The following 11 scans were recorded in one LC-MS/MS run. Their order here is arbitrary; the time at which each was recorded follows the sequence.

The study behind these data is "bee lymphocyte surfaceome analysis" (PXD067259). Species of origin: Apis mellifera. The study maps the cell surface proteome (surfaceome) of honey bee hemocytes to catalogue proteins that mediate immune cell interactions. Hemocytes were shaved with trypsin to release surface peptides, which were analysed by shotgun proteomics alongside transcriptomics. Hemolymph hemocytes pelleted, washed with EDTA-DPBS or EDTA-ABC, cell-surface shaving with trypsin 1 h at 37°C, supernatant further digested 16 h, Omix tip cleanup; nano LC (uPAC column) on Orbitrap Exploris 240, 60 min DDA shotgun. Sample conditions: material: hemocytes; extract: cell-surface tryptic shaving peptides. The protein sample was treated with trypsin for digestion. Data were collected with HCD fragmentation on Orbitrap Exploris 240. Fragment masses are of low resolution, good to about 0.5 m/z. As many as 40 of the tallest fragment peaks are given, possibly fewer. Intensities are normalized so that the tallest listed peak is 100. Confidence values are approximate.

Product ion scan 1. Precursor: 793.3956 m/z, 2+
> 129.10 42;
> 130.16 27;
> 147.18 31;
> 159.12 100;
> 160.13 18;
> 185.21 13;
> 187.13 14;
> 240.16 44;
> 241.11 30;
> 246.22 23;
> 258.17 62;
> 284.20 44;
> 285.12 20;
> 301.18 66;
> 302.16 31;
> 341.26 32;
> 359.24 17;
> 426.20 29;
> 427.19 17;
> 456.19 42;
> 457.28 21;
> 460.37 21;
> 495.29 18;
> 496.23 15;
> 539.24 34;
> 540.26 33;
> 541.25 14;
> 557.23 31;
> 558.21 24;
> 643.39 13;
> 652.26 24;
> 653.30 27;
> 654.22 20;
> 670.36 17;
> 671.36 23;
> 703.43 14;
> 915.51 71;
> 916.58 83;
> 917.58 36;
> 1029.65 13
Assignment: EQWNIPDQDTIVK, 0.98
Annotation:
y1-H2O: 129.10
y1: 147.18
imm(W): 159.12
b2-H2O: 240.16
y2: 246.22
b2: 258.17
y3-H2O: 341.26
y3: 359.24
b3-H2O: 426.20
y4: 460.37
a5: 643.39
b5-H2O: 653.30
b5: 671.36
y6: 703.43
y8: 915.51
RT (min): 32.9

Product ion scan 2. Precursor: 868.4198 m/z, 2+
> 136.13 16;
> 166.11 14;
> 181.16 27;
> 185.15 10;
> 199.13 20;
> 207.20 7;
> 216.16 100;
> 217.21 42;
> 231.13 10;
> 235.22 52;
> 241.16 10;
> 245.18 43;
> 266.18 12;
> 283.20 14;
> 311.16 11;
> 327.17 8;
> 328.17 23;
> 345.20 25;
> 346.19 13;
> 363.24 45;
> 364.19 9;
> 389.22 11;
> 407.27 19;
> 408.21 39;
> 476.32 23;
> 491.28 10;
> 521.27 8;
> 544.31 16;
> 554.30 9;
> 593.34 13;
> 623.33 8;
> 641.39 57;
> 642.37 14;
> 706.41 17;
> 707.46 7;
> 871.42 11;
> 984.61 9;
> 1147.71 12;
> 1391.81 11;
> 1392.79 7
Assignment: SQEPFYITEPHQIF, 0.99
Annotation:
imm(Y): 136.13
y1: 166.11
b2-NH3: 199.13
b2: 216.16
b3-H2O: 327.17
b3-NH3: 328.17
b3: 345.20
y3-H2O: 389.22
y3: 407.27
y4: 544.31
y5-H2O: 623.33
y5: 641.39
y5 13C: 642.37
y7: 871.42
y8: 984.61
y9: 1147.71
y11: 1391.81
y11 13C: 1392.79
RT (min): 45.4

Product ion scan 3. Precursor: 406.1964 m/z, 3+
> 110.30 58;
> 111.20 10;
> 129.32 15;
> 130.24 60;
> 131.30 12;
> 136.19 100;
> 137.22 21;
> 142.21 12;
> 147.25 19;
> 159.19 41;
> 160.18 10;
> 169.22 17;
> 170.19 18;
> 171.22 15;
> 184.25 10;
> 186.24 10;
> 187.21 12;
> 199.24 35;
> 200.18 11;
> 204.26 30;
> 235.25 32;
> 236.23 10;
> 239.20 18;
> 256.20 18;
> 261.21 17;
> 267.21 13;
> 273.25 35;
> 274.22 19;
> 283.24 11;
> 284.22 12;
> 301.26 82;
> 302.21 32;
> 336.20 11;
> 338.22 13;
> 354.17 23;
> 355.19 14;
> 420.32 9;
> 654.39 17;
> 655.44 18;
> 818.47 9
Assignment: NWVYSEHPGK, 0.99
Annotation:
imm(H): 110.30
imm(Y): 136.19
y1: 147.25
imm(W): 159.19
y2-H2O: 186.24
y2-NH3: 187.21
y2: 204.26
a2: 273.25
b2-H2O or y3-H2O: 283.24
y3 or b2: 301.26
y4-H2O: 420.32
y6: 654.39
RT (min): 12.5

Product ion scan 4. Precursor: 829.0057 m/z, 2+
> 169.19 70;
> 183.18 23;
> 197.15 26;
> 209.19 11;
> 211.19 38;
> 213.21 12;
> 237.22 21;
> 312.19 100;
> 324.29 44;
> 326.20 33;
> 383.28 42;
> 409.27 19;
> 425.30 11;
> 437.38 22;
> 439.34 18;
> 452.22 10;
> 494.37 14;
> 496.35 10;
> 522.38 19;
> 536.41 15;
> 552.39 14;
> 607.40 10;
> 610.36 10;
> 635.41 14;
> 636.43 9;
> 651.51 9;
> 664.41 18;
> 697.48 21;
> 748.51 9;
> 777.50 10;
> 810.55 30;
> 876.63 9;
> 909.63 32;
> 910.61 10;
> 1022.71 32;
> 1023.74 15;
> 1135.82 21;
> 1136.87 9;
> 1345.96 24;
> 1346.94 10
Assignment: PVDPLLLVLSNIHVK, 0.99
Annotation:
a2: 169.19
b2: 197.15
b3: 312.19
y3: 383.28
b4: 409.27
a5: 494.37
y4: 496.35
b5: 522.38
a6: 607.40
y5: 610.36
b6: 635.41
y6: 697.48
b7: 748.51
y7: 810.55
y8: 909.63
y8 13C: 910.61
y9: 1022.71
y9 13C: 1023.74
y10: 1135.82
y10 13C: 1136.87
y12: 1345.96
y12 13C: 1346.94
RT (min): 50.6

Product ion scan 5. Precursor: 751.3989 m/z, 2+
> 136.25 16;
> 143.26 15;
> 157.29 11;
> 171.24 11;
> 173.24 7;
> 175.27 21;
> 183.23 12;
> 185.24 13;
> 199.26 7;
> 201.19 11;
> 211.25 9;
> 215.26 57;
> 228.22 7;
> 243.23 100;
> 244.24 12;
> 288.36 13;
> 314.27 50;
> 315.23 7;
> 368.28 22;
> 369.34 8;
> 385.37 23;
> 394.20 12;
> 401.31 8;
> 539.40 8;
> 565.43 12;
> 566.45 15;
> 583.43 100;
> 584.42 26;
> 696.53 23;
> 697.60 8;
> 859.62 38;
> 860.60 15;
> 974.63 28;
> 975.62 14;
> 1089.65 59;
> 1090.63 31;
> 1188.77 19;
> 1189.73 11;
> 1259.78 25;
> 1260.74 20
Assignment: LEAVDDYIPTPIR, 0.99
Annotation:
imm(Y): 136.25
y1-H2O: 157.29
y1: 175.27
a2: 215.26
b2: 243.23
y2: 288.36
b3: 314.27
y3-NH3: 368.28
y3-NH3 13C: 369.34
y3: 385.37
y5-H2O: 565.43
y5-NH3: 566.45
y5: 583.43
y5 13C: 584.42
y6: 696.53
y6 13C: 697.60
y7: 859.62
y7 13C: 860.60
y8: 974.63
y8 13C: 975.62
y9: 1089.65
y9 13C: 1090.63
y10: 1188.77
y10 13C: 1189.73
y11: 1259.78
y11 13C: 1260.74
RT (min): 39.1

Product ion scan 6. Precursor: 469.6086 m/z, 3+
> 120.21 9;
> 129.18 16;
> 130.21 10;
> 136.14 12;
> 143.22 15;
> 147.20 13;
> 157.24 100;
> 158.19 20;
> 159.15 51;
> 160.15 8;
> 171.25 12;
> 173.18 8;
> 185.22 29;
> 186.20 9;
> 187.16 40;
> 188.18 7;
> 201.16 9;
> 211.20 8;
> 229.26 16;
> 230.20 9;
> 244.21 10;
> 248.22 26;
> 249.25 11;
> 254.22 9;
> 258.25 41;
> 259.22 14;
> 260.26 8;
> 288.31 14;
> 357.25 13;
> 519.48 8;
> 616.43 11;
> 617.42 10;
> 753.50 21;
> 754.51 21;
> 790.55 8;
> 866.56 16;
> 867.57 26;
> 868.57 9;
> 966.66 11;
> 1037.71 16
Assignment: ALSVAVIHRPDTK, 0.99
Annotation:
y1-H2O: 129.18
y1: 147.20
a2: 157.24
y3-H2O(2+): 173.18
b2: 185.22
a3: 244.21
y2: 248.22
b3-H2O: 254.22
y5: 616.43
y6: 753.50
y7: 866.56
RT (min): 17.8

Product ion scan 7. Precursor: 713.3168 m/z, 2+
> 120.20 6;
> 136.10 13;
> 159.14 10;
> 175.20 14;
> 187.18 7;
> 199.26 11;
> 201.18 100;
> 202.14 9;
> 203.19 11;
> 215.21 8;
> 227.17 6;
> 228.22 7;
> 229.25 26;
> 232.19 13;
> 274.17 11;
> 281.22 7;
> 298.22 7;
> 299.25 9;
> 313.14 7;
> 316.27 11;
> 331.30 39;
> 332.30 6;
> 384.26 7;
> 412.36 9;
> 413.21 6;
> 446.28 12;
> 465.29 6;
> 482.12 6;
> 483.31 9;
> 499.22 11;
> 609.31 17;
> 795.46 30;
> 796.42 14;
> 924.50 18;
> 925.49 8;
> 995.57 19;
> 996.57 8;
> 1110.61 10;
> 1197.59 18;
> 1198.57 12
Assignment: DLSDAEWYDVGR, 0.99
Annotation:
imm(Y): 136.10
imm(W): 159.14
y1: 175.20
a2: 201.18
y2-NH3: 215.21
b2: 229.25
y2: 232.19
b3-H2O: 298.22
y3-H2O: 313.14
b3: 316.27
y3: 331.30
y4: 446.28
y5: 609.31
y6: 795.46
y6 13C: 796.42
y7: 924.50
y7 13C: 925.49
y8: 995.57
y8 13C: 996.57
y9: 1110.61
y10: 1197.59
y10 13C: 1198.57
RT (min): 32.6

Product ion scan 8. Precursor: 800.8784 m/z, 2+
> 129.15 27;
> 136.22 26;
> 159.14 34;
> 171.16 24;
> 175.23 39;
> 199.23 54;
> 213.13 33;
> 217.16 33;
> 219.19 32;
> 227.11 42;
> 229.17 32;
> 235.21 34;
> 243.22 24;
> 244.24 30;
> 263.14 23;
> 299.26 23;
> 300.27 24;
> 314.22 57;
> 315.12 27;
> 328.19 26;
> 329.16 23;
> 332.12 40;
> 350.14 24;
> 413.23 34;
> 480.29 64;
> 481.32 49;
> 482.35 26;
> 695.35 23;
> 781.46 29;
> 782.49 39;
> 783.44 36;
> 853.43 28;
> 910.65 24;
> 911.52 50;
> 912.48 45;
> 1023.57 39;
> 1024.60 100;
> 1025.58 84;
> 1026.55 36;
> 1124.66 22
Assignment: ESDFVLESVDASFR, 0.98
Annotation:
y1: 175.23
b2-H2O: 199.23
b2: 217.16
b3-H2O: 314.22
b3: 332.12
y4: 480.29
y7: 781.46
y8: 910.65
y9: 1023.57
RT (min): 43.5

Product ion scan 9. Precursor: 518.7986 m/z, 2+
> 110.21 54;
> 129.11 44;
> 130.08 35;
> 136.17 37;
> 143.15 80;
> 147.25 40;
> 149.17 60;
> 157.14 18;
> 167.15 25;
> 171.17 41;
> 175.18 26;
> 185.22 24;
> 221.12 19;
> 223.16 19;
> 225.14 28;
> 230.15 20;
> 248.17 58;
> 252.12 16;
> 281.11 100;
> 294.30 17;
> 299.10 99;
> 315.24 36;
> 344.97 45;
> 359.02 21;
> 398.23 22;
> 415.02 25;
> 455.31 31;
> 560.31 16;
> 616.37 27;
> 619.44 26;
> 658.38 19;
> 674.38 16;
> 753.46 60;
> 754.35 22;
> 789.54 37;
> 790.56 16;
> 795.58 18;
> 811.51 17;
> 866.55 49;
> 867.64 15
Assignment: AVIHRPDTK, 0.99
Annotation:
imm(H): 110.21
y1-H2O: 129.11
a2: 143.15
y1: 147.25
b2: 171.17
y2: 248.17
b5-NH3: 560.31
y5: 616.37
b6: 674.38
y6: 753.46
y6 13C: 754.35
b7: 789.54
b7 13C: 790.56
y7: 866.55
y7 13C: 867.64
RT (min): 7.6

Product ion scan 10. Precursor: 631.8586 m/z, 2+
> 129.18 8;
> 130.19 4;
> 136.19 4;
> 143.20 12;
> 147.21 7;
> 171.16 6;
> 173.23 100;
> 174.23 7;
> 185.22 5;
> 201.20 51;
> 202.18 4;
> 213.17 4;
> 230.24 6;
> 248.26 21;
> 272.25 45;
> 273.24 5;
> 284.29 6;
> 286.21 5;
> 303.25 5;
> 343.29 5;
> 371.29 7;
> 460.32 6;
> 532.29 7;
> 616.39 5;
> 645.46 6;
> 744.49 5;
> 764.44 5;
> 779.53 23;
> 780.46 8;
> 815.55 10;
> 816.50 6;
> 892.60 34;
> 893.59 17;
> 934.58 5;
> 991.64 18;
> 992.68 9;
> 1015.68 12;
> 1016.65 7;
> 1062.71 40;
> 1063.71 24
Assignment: SIAVLYRPDTK, 0.99
Annotation:
y1-H2O: 129.18
imm(Y): 136.19
y1: 147.21
a2: 173.23
b2: 201.20
y2-H2O: 230.24
y2: 248.26
b3: 272.25
a4: 343.29
b4: 371.29
y4: 460.32
y5: 616.39
y6: 779.53
y6 13C: 780.46
y7: 892.60
y7 13C: 893.59
y8: 991.64
y8 13C: 992.68
b9: 1015.68
b9 13C: 1016.65
y9: 1062.71
y9 13C: 1063.71
RT (min): 19.6

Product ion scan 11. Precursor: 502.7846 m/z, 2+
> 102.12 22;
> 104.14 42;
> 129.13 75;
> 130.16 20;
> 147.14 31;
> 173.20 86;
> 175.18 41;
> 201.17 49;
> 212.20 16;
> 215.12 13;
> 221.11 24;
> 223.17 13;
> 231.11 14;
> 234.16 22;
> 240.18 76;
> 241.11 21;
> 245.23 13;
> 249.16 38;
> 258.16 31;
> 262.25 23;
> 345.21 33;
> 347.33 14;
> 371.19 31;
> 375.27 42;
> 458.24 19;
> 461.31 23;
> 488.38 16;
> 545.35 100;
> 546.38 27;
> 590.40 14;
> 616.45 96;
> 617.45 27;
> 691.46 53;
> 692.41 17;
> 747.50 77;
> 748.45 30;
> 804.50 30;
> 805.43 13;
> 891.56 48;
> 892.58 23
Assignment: ISITENLSK, 0.99
Annotation:
y1-H2O: 129.13
y1: 147.14
a2: 173.20
b2: 201.17
y4(2+): 231.11
y2: 234.16
y3: 347.33
y4: 461.31
y5: 590.40
y6: 691.46
y6 13C: 692.41
y7: 804.50
y7 13C: 805.43
y8: 891.56
y8 13C: 892.58
RT (min): 18.6